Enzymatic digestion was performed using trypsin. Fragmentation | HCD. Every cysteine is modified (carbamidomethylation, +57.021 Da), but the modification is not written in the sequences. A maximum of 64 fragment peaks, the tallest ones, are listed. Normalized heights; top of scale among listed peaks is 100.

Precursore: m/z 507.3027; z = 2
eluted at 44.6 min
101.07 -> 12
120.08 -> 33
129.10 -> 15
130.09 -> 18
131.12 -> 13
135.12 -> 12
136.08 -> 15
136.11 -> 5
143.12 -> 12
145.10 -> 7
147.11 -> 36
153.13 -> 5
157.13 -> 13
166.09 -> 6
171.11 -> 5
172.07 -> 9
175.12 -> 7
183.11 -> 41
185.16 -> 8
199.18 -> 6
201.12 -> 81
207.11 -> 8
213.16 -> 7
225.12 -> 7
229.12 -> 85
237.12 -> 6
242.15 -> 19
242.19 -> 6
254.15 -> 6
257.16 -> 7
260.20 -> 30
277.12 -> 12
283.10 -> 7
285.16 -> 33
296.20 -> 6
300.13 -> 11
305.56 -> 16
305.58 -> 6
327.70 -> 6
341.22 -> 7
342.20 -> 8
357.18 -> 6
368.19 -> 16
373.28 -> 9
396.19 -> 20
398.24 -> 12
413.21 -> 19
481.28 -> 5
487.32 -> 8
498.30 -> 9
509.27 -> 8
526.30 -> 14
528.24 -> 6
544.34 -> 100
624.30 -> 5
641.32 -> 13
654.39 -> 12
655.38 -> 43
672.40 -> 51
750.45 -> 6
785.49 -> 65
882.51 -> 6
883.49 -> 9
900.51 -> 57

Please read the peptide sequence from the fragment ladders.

The uncharged mass of the precursor at m/z 507.3027 (2+) is 1012.591 Da.

y ladder (C-terminus first), start = water + proton (19.018):
y1 147.11: +128.09 = K
y2 260.20: +113.09 = L/I
y3 373.28: +113.08 = L/I
y4 487.32: +114.04 = N
y5 544.34: +57.02 = G
y6 672.40: +128.06 = Q
y7 785.49: +113.09 = L/I
y8 900.51: +115.02 = D
Interval from the last y ion to the full peptide (MH+): 113.09 = L/I

We read the b series from the N-terminus, starting from a proton (1.007):
b2 229.12: +228.11 = a gap (could be D + L/I, or E + V, or M + P, in either order)
b3 342.20: +113.08 = L/I
b(n) 641.32: +299.12 = a gap that this step does not resolve
From the end of the b ladder to the whole peptide (MH+, less water): 354.27 = a gap that this step does not resolve

The spectrum is assigned to LDLQGNILK, calculated mass 1012.592 Da. Telling L from I takes more than these masses.

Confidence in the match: 0.99
Peak annotations: imm Q at 101.07 | y1-H2O at 129.10 | y1-NH3 at 130.09 | y1 at 147.11 | GN internal at 172.07 | a2 at 201.12 | b2 at 229.12 | LQ internal at 242.15 | y2-H2O at 242.19 | y2 at 260.20 | GNI internal at 285.16 | QGN internal at 300.13 | NIL internal at 341.22 | b3 at 342.20 | DLQ internal at 357.18 | y3 at 373.28 | GNIL internal at 398.24 | LQGN internal at 413.21 | y4 at 487.32 | parent-H2O++ at 498.30 | b5-H2O at 509.27 | y5 at 544.34 | b6-NH3 at 624.30 | b6 at 641.32 | y6-NH3 at 655.38 | y6 at 672.40 | y7 at 785.49 | y8-H2O at 882.51 | y8-NH3 at 883.49 | y8 at 900.51